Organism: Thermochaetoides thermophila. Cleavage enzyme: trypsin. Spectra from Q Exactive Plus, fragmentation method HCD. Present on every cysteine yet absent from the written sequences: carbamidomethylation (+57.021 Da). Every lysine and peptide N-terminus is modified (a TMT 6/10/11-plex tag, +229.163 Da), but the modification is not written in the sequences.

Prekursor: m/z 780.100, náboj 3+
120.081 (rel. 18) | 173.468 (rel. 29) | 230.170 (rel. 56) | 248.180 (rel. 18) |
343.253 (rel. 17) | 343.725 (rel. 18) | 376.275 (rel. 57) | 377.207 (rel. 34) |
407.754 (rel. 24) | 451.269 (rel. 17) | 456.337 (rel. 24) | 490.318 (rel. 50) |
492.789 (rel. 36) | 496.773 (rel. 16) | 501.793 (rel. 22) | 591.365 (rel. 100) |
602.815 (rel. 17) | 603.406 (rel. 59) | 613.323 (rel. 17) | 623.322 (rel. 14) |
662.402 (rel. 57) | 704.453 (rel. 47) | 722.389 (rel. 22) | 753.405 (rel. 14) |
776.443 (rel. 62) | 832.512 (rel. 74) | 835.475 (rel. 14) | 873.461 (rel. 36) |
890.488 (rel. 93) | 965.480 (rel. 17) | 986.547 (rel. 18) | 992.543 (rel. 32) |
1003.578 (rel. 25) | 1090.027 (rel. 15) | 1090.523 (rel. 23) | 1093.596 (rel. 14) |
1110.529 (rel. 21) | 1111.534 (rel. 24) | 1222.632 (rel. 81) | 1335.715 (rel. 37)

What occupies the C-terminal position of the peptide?
Lysine, written K.

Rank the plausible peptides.
LLFTQCTELINNATNK, probability 99%

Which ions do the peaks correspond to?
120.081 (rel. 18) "immonium F" | 173.468 (rel. 29) "?" | 230.170 (rel. 56) "whole tag" | 248.180 (rel. 18) "?" |
343.253 (rel. 17) "b1" | 343.725 (rel. 18) "?" | 376.275 (rel. 57) "y1" | 377.207 (rel. 34) "?" |
407.754 (rel. 24) "?" | 451.269 (rel. 17) "?" | 456.337 (rel. 24) "b2" | 490.318 (rel. 50) "y2" |
492.789 (rel. 36) "?" | 496.773 (rel. 16) "?" | 501.793 (rel. 22) "?" | 591.365 (rel. 100) "y3" |
602.815 (rel. 17) "?" | 603.406 (rel. 59) "b3" | 613.323 (rel. 17) "?" | 623.322 (rel. 14) "?" |
662.402 (rel. 57) "y4" | 704.453 (rel. 47) "b4" | 722.389 (rel. 22) "?" | 753.405 (rel. 14) "?" |
776.443 (rel. 62) "y5" | 832.512 (rel. 74) "b5" | 835.475 (rel. 14) "?" | 873.461 (rel. 36) "y6-NH3" |
890.488 (rel. 93) "y6" | 965.480 (rel. 17) "?" | 986.547 (rel. 18) "y7-NH3" | 992.543 (rel. 32) "b6" |
1003.578 (rel. 25) "y7" | 1090.027 (rel. 15) "?" | 1090.523 (rel. 23) "?" | 1093.596 (rel. 14) "b7" |
1110.529 (rel. 21) "?" | 1111.534 (rel. 24) "?" | 1222.632 (rel. 81) "b8" | 1335.715 (rel. 37) "b9"